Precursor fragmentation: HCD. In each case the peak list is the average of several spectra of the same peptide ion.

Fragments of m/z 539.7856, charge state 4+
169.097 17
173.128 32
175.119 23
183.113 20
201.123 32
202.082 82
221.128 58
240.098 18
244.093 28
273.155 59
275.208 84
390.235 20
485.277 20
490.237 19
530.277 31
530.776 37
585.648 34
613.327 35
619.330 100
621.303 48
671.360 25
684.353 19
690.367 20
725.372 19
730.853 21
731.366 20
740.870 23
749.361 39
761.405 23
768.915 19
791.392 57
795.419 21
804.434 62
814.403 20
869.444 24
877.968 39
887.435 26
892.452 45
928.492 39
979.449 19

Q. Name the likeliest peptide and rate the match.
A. SGGVTFAARPQDHSQKVN(deam)KK, 99%

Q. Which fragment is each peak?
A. {"int VT-CO": 173.128, "int VT-H2O": 183.113, "int VT": 201.123, "b3": 202.082, "int QD": 244.093, "y2": 275.208, "y3": 390.235, "y8^2": 485.277, "y15^3": 585.648, "y16^3": 619.330, "y18^3": 671.360, "y19^3": 690.367, "y13^2": 768.915, "y14^2": 804.434, "y15^2": 877.968, "y16^2": 928.492}